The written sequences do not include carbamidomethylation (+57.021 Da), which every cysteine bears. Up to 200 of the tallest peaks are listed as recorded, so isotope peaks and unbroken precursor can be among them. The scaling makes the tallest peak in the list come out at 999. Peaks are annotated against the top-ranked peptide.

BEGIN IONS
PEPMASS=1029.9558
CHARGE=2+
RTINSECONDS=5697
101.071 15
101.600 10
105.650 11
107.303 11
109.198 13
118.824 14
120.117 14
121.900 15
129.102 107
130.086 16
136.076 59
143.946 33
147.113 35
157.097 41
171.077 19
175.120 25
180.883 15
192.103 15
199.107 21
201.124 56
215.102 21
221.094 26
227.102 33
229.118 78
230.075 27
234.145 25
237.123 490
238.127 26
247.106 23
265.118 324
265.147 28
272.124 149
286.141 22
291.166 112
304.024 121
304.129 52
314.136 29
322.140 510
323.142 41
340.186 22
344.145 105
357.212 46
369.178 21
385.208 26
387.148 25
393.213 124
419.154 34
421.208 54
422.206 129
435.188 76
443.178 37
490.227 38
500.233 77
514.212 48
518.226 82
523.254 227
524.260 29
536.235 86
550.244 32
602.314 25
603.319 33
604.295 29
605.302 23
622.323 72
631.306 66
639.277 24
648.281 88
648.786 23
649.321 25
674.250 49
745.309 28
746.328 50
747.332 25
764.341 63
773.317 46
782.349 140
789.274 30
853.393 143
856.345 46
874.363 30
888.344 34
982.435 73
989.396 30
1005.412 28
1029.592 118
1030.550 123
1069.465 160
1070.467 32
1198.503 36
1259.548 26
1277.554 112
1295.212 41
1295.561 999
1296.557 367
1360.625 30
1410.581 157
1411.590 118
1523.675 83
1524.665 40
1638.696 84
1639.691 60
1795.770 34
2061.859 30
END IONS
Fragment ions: 147.113 (y1+), 234.145 (y2+), 291.166 (y3+), 422.206 (y4+), 523.254 (y5+), 622.323 (y6+), 782.349 (y7+), 853.393 (y8+), 982.435 (y9+), 1069.465 (y10+), 1198.503 (y11+), 1295.561 (y12+), 648.281 (y12++), 1410.581 (y13+), 1523.675 (y14+), 1638.696 (y15+), 265.118 (b2+), 322.140 (b3+), 421.208 (b4+), 536.235 (b5+), 649.321 (b6+), 764.341 (b7+), 1277.554 (b12+), 129.102 (y1-H2O+), 130.086 (y1-NH3+), 639.277 (y12-H2O++), 247.106 (b2-H2O+), 304.129 (b3-H2O+), 518.226 (b5-H2O+), 631.306 (b6-H2O+), 746.328 (b7-H2O+), 1259.548 (b12-H2O+), 237.123 (a2+), 393.213 (a4+), 157.097 (int(GV)), 199.107 (int(PE-CO)), 201.124 (int(VT)), 215.102 (int(VD)), 221.094 (int(YG)), 227.102 (int(PE)), 229.118 (int(DL)), 272.124 (int(GVD)), 314.136 (int(PES)), 344.145 (int(DLD)), 385.208 (int(GVDL)), 435.188 (int(YGVD)), 443.178 (int(PESE)), 514.212 (int(PESEA)), 136.076 (Imm-Y), 238.127 (a2+ M+1), 323.142 (b3+ M+1), 524.260 (y5+ M+1), 648.786 (y12++ M+1), 747.332 (b7-H2O+ M+1), 1070.467 (y10+ M+1), 1296.557 (y12+ M+1), 1411.590 (y13+ M+1), 1639.691 (y15+ M+1)
Likeliest peptide: TYGVDLDPESEACVTMGSK - very high
Chemical formula: C85H135N21O34S2; Theoretical neutral mass: 2057.8922 Da; Precursor mass error: +2.4 ppm; Share of listed intensity explained: 80%; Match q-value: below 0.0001; Species: Helicobacter cinaedi; Precursor neutral mass: 2057.897 Da; Order taken from the database: T1-Y2

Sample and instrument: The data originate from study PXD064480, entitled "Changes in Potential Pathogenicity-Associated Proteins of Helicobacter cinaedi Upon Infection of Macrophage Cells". The biological material was derived from Helicobacter cinaedi CCUG 18818 = ATCC BAA-847. Experimental condition: strain: ATCC BAA-847. The protease used was trypsin. Spectra from Q Exactive HF.